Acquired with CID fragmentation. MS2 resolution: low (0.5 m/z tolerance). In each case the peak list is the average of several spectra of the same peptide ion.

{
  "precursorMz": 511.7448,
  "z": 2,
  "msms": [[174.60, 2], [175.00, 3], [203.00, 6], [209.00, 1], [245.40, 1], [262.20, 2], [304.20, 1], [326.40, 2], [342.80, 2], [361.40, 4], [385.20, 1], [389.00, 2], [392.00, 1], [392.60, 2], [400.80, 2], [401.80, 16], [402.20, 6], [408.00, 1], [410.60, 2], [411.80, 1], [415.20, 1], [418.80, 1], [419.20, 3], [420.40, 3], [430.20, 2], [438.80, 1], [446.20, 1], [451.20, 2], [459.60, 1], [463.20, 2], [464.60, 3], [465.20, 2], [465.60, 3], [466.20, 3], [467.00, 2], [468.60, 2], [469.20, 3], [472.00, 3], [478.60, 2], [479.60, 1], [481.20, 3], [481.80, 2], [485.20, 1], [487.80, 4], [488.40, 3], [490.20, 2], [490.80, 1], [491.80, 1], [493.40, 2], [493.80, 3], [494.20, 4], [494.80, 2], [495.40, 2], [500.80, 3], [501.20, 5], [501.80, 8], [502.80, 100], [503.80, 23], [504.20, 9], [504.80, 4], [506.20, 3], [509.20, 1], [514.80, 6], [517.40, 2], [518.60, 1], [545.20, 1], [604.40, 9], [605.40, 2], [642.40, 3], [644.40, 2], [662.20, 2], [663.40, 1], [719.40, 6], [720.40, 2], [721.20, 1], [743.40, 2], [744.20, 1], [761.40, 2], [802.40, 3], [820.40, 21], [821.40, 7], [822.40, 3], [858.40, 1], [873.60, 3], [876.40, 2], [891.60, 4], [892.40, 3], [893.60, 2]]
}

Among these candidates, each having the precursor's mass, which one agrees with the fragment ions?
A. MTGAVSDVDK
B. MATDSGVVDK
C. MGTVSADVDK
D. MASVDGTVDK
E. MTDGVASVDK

MATDSGVVDK, labeled B. Totals of matched b and y ions: 7 for A, 16 for B, 8 for C, 12 for D and 8 for E.

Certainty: 0.99
Explained peaks: 203.00: b2; 262.20: y2; 361.40: y3; 401.80: y8-H2O++; 419.20: b4; 502.80: precursor-H2O++; 506.20: b5; 604.40: y6; 605.40: y6 isotope; 644.40: b7-H2O; 662.20: b7; 719.40: y7; 720.40: y7 isotope; 743.40: b8-H2O; 761.40: b8; 802.40: y8-H2O; 820.40: y8; 821.40: y8 isotope; 876.40: b9; 891.60: y9; 892.40: y9 isotope